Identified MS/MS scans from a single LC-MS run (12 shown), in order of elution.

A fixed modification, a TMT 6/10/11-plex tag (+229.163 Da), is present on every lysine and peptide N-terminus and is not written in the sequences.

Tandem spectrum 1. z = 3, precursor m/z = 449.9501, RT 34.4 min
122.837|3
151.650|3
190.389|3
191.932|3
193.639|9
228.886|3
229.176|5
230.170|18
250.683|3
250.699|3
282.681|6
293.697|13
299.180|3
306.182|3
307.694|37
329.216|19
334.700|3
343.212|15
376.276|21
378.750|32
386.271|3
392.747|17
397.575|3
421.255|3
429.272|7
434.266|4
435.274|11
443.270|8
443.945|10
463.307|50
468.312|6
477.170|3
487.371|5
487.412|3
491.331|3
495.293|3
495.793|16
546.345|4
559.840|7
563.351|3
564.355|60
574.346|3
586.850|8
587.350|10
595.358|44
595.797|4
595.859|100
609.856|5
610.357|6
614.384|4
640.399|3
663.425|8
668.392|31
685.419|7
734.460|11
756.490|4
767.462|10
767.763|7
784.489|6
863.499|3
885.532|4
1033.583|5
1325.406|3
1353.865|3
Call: RVEAVTSK (confident, 99%)
Intensity explained: 50%
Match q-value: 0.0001
Labelled peaks: 193.639 = b1++ | 230.170 = intact tag | 282.681 = y3++ | 299.180 = b3-NH3++ | 307.694 = b3++ | 334.700 = b4-NH3++ | 343.212 = b4++ | 376.276 = y1+ | 386.271 = b1+ | 392.747 = b5++ | 434.266 = b6-H2O++ | 443.270 = b6++ | 443.945 = parent-H2O+++ | 463.307 = y2+ | 468.312 = b2-NH3+ | 546.345 = y3-H2O+ | 564.355 = y3+ | 614.384 = b3+ | 663.425 = y4+ | 668.392 = b4-NH3+ | 685.419 = b4+ | 734.460 = y5+ | 756.490 = a5+ | 767.462 = b5-NH3+ | 784.489 = b5+ | 863.499 = y6+ | 885.532 = b6+

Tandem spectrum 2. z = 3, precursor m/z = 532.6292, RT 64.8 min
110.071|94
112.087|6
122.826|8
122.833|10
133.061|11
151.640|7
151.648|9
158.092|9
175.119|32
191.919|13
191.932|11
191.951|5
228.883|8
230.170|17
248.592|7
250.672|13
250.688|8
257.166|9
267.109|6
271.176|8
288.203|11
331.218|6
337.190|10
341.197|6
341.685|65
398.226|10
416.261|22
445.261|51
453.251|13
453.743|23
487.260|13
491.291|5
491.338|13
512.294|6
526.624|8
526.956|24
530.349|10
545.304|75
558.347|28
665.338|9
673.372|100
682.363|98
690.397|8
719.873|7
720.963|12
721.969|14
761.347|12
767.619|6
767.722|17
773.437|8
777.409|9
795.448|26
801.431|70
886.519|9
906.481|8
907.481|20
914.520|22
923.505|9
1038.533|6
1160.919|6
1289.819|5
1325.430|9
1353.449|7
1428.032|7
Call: TNLDQLHEQLR (confident, 99%)
Intensity explained: 74%
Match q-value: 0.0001
Labelled peaks: 110.071 = imm H | 112.087 = imm R-NH3 | 158.092 = y1-NH3+ | 175.119 = y1+ | 230.170 = intact tag | 267.109 = internal HE | 271.176 = y2-NH3+ | 288.203 = y2+ | 331.218 = b1+ | 341.685 = y5++ | 398.226 = y6++ | 416.261 = y3+ | 445.261 = b2+ | 453.251 = y7-H2O++ | 453.743 = y7-NH3++ | 526.624 = parent-H2O+++ | 526.956 = parent-NH3+++ | 530.349 = a3+ | 545.304 = y4+ | 558.347 = b3+ | 665.338 = y5-NH3+ | 673.372 = b4+ | 682.363 = y5+ | 773.437 = a5+ | 795.448 = y6+ | 801.431 = b5+ | 886.519 = a6+ | 906.481 = y7-NH3+ | 914.520 = b6+ | 923.505 = y7+ | 1038.533 = y8+

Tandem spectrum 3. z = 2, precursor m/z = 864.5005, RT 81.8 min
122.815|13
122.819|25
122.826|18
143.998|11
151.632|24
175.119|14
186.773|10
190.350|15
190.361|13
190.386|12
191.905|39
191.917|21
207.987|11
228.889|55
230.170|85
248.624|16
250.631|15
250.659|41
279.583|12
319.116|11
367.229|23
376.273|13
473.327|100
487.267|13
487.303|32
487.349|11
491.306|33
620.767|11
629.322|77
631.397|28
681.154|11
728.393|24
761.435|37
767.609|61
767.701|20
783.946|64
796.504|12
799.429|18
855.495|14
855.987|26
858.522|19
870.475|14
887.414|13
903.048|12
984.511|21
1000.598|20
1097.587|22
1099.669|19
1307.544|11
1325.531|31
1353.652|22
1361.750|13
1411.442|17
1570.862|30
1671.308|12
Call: HFDVAANIGTPK (confident, 99%)
Intensity explained: 39%
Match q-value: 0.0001
Labelled peaks: 230.170 = intact tag | 367.229 = b1+ | 376.273 = y1+ | 473.327 = y2+ | 629.322 = b3+ | 631.397 = y4+ | 728.393 = b4+ | 799.429 = b5+ | 855.495 = parent-H2O++ | 855.987 = parent-NH3++ | 858.522 = y6+ | 870.475 = b6+ | 984.511 = b7+ | 1000.598 = y8+ | 1097.587 = b8+ | 1099.669 = y9+ | 1361.750 = y11+

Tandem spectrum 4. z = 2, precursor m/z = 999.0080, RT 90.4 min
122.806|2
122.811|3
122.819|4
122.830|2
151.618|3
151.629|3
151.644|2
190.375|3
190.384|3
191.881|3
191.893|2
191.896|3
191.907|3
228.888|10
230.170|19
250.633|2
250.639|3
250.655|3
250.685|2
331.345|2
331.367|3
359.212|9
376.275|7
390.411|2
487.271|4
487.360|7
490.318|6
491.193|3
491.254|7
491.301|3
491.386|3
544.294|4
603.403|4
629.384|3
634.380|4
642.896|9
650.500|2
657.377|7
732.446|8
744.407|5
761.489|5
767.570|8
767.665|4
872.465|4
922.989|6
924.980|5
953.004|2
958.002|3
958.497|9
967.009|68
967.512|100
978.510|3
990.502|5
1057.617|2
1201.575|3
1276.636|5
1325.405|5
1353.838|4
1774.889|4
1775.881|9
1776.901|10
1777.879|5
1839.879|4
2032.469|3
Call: EQGLSQM[Oxidation]MDELNK (fairly confident, 85%); or none of these (doubtful, 15%)
Intensity explained: 58%
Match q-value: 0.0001
Labelled peaks: 230.170 = intact tag | 359.212 = b1+ | 376.275 = y1+ | 487.271 = b2+ | 490.318 = y2+ | 544.294 = b3+ | 603.403 = y3+ | 629.384 = a4+ | 657.377 = b4+ | 732.446 = y4+ | 744.407 = b5+ | 872.465 = b6+ | 967.009 = parent-CH4SO++ | 967.512 = parent-CH4SO++ 13C | 978.510 = y6+ | 990.502 = parent-NH3++ | 1201.575 = b9-CH4SO+ | 1276.636 = y9-CH4SO+

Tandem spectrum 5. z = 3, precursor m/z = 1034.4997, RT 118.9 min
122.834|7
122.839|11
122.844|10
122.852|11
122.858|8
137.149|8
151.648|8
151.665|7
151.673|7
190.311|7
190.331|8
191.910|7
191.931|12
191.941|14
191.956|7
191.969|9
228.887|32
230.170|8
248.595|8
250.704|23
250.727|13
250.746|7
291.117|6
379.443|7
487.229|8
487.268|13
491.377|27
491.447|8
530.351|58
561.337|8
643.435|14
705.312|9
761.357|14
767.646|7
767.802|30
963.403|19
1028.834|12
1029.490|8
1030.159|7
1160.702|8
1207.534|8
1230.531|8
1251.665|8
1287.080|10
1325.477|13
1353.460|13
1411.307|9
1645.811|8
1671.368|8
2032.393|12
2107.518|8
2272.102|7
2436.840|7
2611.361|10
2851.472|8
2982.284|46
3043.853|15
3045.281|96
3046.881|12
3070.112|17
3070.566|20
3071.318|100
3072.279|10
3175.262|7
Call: MNDDGSNPFEAQENAMHNNLLPGK (fairly confident, 90%)
Intensity explained: 14%
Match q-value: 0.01
Labelled peaks: 230.170 = intact tag | 530.351 = y3+ | 561.337 = y8++ | 643.435 = y4+ | 705.312 = b4+ | 963.403 = b7+ | 1028.834 = parent-NH3+++ | 1207.534 = b9+

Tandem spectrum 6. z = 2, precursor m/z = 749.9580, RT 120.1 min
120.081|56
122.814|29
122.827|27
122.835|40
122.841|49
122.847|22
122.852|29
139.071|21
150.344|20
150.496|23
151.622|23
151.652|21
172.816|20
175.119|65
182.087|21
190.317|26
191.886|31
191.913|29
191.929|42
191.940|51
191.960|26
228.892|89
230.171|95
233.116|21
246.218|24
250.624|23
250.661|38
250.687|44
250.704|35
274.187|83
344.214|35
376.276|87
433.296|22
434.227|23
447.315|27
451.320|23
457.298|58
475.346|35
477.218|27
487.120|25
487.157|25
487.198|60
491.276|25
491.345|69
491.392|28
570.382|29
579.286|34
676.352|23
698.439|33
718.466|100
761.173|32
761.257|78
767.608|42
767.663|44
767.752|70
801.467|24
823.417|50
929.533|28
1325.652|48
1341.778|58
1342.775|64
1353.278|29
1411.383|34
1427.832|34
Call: NLLQYYVK (fairly confident, 90%)
Intensity explained: 17%
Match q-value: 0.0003
Labelled peaks: 230.171 = intact tag | 344.214 = b1+ | 376.276 = y1+ | 457.298 = b2+ | 475.346 = y2+ | 570.382 = b3+ | 698.439 = b4+ | 801.467 = y4+ | 929.533 = y5+

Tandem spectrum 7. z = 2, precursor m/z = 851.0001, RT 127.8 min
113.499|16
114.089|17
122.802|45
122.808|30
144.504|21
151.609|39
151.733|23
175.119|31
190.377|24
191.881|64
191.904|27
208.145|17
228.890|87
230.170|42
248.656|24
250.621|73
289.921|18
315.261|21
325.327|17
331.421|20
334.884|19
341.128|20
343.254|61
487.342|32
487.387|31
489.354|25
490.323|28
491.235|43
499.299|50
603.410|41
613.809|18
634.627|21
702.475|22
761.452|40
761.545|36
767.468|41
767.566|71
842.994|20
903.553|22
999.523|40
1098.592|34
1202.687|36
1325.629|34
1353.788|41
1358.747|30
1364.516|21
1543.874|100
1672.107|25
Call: LFIVSNGIEPVQR (confident, 99%)
Intensity explained: 28%
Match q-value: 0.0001
Labelled peaks: 175.119 = y1+ | 230.170 = intact tag | 315.261 = a1+ | 343.254 = b1+ | 490.323 = b2+ | 499.299 = y4+ | 603.410 = b3+ | 702.475 = b4+ | 903.553 = b6+ | 999.523 = y9+ | 1098.592 = y10+ | 1202.687 = b9+ | 1358.747 = y12+

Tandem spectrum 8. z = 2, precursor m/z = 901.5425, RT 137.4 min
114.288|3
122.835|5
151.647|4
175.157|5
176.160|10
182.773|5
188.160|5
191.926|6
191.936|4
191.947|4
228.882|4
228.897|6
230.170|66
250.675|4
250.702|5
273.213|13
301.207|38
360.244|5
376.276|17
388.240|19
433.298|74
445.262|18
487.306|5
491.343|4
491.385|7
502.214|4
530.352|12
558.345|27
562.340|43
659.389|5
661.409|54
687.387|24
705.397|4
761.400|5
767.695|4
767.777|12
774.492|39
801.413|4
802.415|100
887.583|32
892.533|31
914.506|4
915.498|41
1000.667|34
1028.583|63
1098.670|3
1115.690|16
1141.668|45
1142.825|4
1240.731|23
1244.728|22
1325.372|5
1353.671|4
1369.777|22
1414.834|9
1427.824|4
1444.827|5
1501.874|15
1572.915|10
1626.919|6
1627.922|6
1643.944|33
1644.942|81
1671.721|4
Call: ASGIEDILIVEGK (confident, 99%)
Intensity explained: 76%
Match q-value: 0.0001
Labelled peaks: 230.170 = intact tag | 273.213 = a1+ | 301.207 = b1+ | 360.244 = a2+ | 376.276 = y1+ | 388.240 = b2+ | 433.298 = y2+ | 445.262 = b3+ | 530.352 = a4+ | 558.345 = b4+ | 562.340 = y3+ | 659.389 = a5+ | 661.409 = y4+ | 687.387 = b5+ | 774.492 = y5+ | 802.415 = b6+ | 887.583 = y6+ | 892.533 = parent-H2O++ | 915.498 = b7+ | 1000.667 = y7+ | 1028.583 = b8+ | 1098.670 = y8-NH3+ | 1115.690 = y8+ | 1141.668 = b9+ | 1240.731 = b10+ | 1244.728 = y9+ | 1369.777 = b11+ | 1414.834 = y11+ | 1501.874 = y12+

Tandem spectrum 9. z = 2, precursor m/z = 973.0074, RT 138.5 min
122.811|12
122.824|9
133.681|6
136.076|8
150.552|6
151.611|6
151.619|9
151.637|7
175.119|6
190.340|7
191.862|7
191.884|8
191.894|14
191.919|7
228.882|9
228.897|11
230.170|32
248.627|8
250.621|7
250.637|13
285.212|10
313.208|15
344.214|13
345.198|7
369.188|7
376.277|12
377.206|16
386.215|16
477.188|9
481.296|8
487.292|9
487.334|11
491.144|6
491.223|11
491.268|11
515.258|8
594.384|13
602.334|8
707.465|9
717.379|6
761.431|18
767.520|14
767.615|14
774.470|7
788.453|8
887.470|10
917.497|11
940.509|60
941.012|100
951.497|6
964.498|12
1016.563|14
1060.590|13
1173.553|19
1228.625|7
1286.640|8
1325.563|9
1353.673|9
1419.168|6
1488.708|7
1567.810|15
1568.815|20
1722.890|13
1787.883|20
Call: NLMETVVWVEEPNR (fairly confident, 90%)
Intensity explained: 17%
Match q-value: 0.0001
Labelled peaks: 175.119 = y1+ | 230.170 = intact tag | 344.214 = b1+ | 369.188 = y3-NH3+ | 386.215 = y3+ | 515.258 = y4+ | 717.379 = b4+ | 917.497 = b6+ | 964.498 = parent-NH3++ | 1016.563 = b7+ | 1228.625 = y10+ | 1488.708 = y12+

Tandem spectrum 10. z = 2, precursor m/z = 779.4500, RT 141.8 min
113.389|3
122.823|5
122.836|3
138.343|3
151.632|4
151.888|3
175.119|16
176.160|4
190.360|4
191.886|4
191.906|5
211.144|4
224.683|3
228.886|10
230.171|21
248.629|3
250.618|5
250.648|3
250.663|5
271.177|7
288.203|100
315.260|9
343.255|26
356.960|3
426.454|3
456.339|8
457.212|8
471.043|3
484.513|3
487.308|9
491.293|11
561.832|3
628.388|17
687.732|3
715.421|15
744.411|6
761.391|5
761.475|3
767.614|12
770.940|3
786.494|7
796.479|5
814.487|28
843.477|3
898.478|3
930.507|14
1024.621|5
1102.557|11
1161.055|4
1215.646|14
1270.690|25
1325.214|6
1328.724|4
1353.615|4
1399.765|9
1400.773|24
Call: LLGDSVPLMDIR (confident, 99%)
Intensity explained: 67%
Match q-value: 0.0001
Labelled peaks: 175.119 = y1+ | 211.144 = internal PL | 230.171 = intact tag | 271.177 = y2-NH3+ | 288.203 = y2+ | 315.260 = a1+ | 343.255 = b1+ | 456.339 = b2+ | 457.212 = internal PLMD | 628.388 = b4+ | 715.421 = b5+ | 744.411 = y6+ | 770.940 = parent-NH3++ | 786.494 = a6+ | 796.479 = b6-H2O+ | 814.487 = b6+ | 843.477 = y7+ | 930.507 = y8+ | 1024.621 = b8+ | 1102.557 = y10+ | 1215.646 = y11+ | 1270.690 = b10+

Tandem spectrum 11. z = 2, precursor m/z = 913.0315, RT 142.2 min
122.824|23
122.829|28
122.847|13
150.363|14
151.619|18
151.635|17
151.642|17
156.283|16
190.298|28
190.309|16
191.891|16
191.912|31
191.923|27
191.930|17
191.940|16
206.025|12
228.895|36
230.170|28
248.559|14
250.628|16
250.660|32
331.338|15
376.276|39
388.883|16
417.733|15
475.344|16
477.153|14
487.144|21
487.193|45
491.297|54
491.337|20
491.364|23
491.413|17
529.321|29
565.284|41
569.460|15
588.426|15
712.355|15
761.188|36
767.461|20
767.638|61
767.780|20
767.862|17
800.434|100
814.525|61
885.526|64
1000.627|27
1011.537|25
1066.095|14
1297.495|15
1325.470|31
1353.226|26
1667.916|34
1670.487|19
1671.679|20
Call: YGDFISVPELVK (confident, 99%)
Intensity explained: 19%
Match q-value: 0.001
Labelled peaks: 230.170 = intact tag | 376.276 = y1+ | 475.344 = y2+ | 565.284 = b3+ | 588.426 = y3+ | 712.355 = b4+ | 814.525 = y5+ | 1000.627 = y7+ | 1011.537 = b7+

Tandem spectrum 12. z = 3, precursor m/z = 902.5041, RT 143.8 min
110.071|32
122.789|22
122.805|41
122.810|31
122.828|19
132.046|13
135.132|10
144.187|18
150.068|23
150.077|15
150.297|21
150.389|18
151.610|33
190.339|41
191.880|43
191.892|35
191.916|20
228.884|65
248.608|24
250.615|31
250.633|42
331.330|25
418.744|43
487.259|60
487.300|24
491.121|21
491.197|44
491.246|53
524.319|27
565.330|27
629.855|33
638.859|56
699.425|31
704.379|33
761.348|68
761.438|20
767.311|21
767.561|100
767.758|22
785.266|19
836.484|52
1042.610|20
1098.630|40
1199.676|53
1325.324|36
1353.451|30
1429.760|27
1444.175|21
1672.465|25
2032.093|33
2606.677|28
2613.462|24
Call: IQVEHPITEMVTGVDLVQAQLR (fairly confident, 90%)
Intensity explained: 25%
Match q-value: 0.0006
Labelled peaks: 110.071 = imm H | 418.744 = b5++ | 487.300 = y4+ | 565.330 = b8-H2O++ | 629.855 = b9-H2O++ | 638.859 = b9++ | 699.425 = b4+ | 704.379 = b10++ | 836.484 = b5+ | 1098.630 = y10+ | 1199.676 = y11+

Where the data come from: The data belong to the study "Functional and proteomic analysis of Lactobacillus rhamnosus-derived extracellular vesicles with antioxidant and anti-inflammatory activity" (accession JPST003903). Sample organism: Lacticaseibacillus rhamnosus. Recorded for this sample: strain: BS-Pro-8 (KCTC 15876BP); material: bacterial vesicles (extracellular vesicles and cell-derived vesicles, pooled); method: TMT 6-plex, nano-LC C18, Orbitrap Exploris 480; tmt channels: extracellular vesicles and cell-derived vesicles. For digestion, trypsin was used. The fragments were produced by HCD.